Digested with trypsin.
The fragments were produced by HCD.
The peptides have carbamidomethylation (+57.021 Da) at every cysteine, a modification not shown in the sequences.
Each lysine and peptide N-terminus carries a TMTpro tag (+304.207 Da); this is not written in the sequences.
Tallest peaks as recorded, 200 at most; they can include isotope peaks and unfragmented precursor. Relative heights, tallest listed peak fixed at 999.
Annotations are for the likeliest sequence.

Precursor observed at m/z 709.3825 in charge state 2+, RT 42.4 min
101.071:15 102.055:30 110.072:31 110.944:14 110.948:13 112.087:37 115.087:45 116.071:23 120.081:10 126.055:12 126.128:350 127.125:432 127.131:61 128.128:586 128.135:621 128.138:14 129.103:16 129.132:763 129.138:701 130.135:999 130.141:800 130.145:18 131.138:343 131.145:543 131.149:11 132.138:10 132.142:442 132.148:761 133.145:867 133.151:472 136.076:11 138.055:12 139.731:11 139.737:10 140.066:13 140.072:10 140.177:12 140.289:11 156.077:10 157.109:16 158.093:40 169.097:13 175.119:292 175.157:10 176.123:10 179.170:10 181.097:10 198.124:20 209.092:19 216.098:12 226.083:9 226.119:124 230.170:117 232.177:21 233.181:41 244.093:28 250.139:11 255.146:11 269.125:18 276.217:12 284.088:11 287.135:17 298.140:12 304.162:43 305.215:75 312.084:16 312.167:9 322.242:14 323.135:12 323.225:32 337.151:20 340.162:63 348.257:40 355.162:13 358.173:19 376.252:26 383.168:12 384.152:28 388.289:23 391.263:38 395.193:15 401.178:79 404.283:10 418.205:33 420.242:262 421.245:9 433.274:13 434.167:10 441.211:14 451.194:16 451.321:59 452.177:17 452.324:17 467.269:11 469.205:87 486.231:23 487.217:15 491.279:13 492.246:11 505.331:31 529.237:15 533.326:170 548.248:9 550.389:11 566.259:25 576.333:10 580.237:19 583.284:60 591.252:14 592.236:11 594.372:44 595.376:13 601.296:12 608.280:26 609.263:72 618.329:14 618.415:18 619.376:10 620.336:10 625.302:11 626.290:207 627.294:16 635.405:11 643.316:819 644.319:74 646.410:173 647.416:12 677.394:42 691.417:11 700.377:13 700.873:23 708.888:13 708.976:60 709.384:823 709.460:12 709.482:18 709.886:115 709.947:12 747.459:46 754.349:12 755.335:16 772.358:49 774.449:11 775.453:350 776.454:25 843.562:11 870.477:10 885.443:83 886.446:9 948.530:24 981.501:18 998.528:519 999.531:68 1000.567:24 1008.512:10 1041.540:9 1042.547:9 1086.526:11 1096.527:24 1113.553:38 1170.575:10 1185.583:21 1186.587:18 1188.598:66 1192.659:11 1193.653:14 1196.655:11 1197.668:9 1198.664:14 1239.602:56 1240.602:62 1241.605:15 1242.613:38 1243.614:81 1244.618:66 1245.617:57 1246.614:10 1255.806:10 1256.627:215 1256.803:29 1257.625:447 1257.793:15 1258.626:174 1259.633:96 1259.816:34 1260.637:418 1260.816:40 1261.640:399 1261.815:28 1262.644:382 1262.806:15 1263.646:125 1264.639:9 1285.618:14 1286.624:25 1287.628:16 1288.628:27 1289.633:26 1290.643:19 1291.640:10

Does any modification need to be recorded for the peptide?
No, nothing to report.

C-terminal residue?
That is arginine (R).

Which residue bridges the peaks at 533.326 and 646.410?
The observed gap, 113.084, agrees with the residue mass of leucine or isoleucine (L/I), 113.084.

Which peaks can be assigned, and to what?
y(1) 175.119
y(2) 304.162
y(3) 418.205
y(5) 643.316
y(6) 772.358
y(7) 885.443
y(8) 998.528
b(1) 420.242
b(2) 533.326
b(3) 646.410
b(4) 775.453
b(6) 1000.567
y(1)-H2O 157.109
y(1)-NH3 158.093
y(2)-NH3 287.135
y(3)-NH3 401.178
y(4)-NH3 529.237
y(5)-H2O 625.302
y(5)-NH3 626.290
y(6)-H2O 754.349
y(6)-NH3 755.335
y(8)-NH3 981.501
a(2) 505.331
a(3) 618.415
a(4) 747.459
prec-H2O^2 700.377
prec-NH3^2 700.873
prec^2 709.384
internal PQ-CO 198.124
internal NE-CO 216.098
internal NE-H2O 226.083
internal PQ 226.119
internal NE 244.093
internal EPQ-H2O 337.151
internal PQN 340.162
internal EPQ 355.162
internal EPQN 469.205
Q immonium 101.071
E immonium 102.055
R-NH3 immonium 112.087
intact tag 305.215
reporter ion 126.128
reporter ion 127.125
reporter ion 127.131
reporter ion 128.128
reporter ion 128.135
reporter ion 128.138
reporter ion 129.132
reporter ion 129.138
reporter ion 130.135
reporter ion 130.141
reporter ion 130.145
reporter ion 131.138
reporter ion 131.145
reporter ion 131.149
reporter ion 132.138
reporter ion 132.142
reporter ion 132.148
reporter ion 133.145
reporter ion 133.151
y(1) iso1 176.123
b(1) iso1 421.245
y(5)-NH3 iso1 627.294
y(5) iso1 644.319
b(3) iso1 647.416
prec^2 iso1 709.886
b(4) iso1 776.454
y(7) iso1 886.446
y(8) iso1 999.531

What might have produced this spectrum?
{"DILEPQNER": "99%"}